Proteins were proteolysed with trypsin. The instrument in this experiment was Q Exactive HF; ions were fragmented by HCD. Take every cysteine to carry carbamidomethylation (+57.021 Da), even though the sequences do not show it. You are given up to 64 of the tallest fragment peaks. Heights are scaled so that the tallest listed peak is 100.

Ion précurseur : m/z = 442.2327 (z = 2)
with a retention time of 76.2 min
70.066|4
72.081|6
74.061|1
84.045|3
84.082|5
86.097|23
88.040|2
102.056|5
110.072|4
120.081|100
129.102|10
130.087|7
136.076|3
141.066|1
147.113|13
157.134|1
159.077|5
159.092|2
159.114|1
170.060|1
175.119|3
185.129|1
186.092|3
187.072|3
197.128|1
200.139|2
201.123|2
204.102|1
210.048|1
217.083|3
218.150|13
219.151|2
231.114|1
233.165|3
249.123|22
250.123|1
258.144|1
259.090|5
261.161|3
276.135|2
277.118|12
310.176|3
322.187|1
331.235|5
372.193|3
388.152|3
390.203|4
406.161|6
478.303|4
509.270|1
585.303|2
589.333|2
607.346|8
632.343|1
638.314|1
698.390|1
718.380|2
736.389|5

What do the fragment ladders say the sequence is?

The precursor is at m/z 442.2327, its charge is 2+, and its neutral mass is 882.451 Da.

Take water plus a proton (19.018) as the start and read the y series from the C-terminus:
y1 147.113: +128.095 = K
y2 218.150: +71.037 = A
y3 331.235: +113.085 = L/I
y4 478.303: +147.068 = F
y5 607.346: +129.043 = E
y6 736.389: +129.043 = E
From the final y ion to the whole peptide (MH+): 147.07 = F

b-ion series, N-terminus onward, starting at 1.007 (a proton):
b2 277.118: +276.111 = a mass that would fit E + F
b3 406.161: +129.043 = E

Match: FEEFLAK, calculated mass 882.449 Da. Note that the steps do not separate L from I.

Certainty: almost certain
Fragment assignments: 120.081 (immonium F), 86.097 (immonium L/I), 249.123 (a2), 147.113 (y1), 218.150 (y2), 277.118 (b2), 129.102 (y1-H2O), 607.346 (y5), 130.087 (y1-NH3), 406.161 (b3), 102.056 (immonium E), 331.235 (y3), 736.389 (y6), 84.082 (immonium K-NH3), 478.303 (y4), 390.203 (int. EFL), 84.045 (immonium E-H2O), 372.193 (int. EFL-H2O), 388.152 (b3-H2O), 233.165 (int. FL-CO), 261.161 (int. FL), 200.139 (y2-H2O), 589.333 (y5-H2O), 718.380 (y6-H2O), 201.123 (y2-NH3), 219.151 (y2 13C), 185.129 (int. LA), 157.134 (int. LA-CO)